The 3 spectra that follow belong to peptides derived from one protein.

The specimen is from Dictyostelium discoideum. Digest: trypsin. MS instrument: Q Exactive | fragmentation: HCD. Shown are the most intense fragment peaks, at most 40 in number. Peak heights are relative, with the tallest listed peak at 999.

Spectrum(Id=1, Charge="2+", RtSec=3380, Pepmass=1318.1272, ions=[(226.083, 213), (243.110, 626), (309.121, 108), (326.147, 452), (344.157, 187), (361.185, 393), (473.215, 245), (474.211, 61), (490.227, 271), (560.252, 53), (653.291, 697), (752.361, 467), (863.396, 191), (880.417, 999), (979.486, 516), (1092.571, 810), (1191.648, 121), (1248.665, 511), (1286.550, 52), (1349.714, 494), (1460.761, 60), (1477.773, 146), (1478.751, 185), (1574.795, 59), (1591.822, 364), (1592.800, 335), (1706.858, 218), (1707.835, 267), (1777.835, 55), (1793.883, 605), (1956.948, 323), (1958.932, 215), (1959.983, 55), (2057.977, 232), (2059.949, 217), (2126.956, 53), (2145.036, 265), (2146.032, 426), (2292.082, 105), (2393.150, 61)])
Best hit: NQTFSTYSDNQTGVLVQVYEGER
Assignment confidence: secure, 99%
Annotated peaks:
- b2-NH3, 226.083
- b2, 243.110
- b3-H2O, 326.147
- b3, 344.157
- y3, 361.185
- b4-H2O, 473.215
- y4, 490.227
- b5-H2O, 560.252
- y5, 653.291
- y6, 752.361
- y7-NH3, 863.396
- y7, 880.417
- y8, 979.486
- y9, 1092.571
- y10, 1191.648
- y11, 1248.665
- b11, 1286.550
- y12, 1349.714
- y13-NH3, 1460.761
- y13, 1477.773
- y14-NH3, 1574.795
- y14, 1591.822
- y15, 1706.858
- y16, 1793.883
- y17, 1956.948
- y18, 2057.977
- y19, 2145.036
- b19, 2146.032
- y20, 2292.082
- y21, 2393.150

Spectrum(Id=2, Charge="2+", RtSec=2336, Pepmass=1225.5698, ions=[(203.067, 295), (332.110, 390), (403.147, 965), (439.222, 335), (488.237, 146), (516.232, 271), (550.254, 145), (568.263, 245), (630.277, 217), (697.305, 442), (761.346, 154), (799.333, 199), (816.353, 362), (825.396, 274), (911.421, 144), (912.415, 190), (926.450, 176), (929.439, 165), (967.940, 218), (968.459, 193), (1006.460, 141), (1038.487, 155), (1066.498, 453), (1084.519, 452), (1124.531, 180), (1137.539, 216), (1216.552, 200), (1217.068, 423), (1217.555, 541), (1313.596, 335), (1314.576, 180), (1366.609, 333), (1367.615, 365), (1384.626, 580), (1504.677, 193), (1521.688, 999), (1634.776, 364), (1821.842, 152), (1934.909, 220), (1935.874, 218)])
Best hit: SDEAINWLHANDSATKEEYEK
Assignment confidence: secure, 99%
Annotated peaks:
- b2, 203.067
- b3, 332.110
- b4, 403.147
- y3, 439.222
- a5, 488.237
- b5, 516.232
- y4-H2O, 550.254
- y4, 568.263
- b6, 630.277
- y5, 697.305
- y13²⁺, 761.346
- b7-NH3, 799.333
- b7, 816.353
- y6, 825.396
- b8-H2O, 911.421
- b8-NH3, 912.415
- y7, 926.450
- b8, 929.439
- y16²⁺, 967.940
- b18²⁺, 1006.460
- b9, 1066.498
- y9, 1084.519
- y19²⁺, 1124.531
- b10, 1137.539
- precursor-H2O²⁺, 1216.552
- y11, 1313.596
- b12, 1366.609
- y12-NH3, 1367.615
- y12, 1384.626
- y13, 1521.688
- y14, 1634.776
- y16, 1934.909

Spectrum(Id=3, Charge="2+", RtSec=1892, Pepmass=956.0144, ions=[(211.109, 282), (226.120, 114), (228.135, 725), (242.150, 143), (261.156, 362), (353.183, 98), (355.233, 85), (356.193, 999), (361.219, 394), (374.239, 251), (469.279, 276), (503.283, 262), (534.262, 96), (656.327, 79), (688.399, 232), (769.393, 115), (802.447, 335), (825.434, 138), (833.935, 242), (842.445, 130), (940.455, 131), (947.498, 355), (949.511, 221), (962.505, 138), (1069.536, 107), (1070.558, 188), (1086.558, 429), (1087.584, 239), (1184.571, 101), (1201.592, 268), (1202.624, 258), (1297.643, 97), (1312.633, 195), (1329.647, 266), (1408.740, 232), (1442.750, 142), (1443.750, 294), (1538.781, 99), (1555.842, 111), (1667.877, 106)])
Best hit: VQQLLQDHFNGKELNK
Assignment confidence: secure, 99%
Annotated peaks:
- b2-NH3, 211.109
- b2, 228.135
- internal QL, 242.150
- y2, 261.156
- internal QLL, 355.233
- b3, 356.193
- y3, 374.239
- b4, 469.279
- y4, 503.283
- y11-H2O²⁺, 656.327
- y6, 688.399
- b13²⁺, 769.393
- y7, 802.447
- b7, 825.434
- y14-NH3²⁺, 833.935
- y14²⁺, 842.445
- precursor-NH3²⁺, 947.498
- y8, 949.511
- b8, 962.505
- y9-NH3, 1069.536
- y9, 1086.558
- y10-NH3, 1184.571
- y10, 1201.592
- y11-NH3, 1312.633
- y11, 1329.647
- b12, 1408.740
- y12, 1442.750
- y13-NH3, 1538.781
- y13, 1555.842

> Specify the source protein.
Heat shock cognate 70 kDa protein 2 (hspE-1, Q557E0).

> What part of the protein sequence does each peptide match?
VQQLLQDHFNGKELNK (345-360), NQTFSTYSDNQTGVLVQVYEGER (424-446), SDEAINWLHANDSATKEEYEK (573-593).

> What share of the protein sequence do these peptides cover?
60 of 632 residues (9%).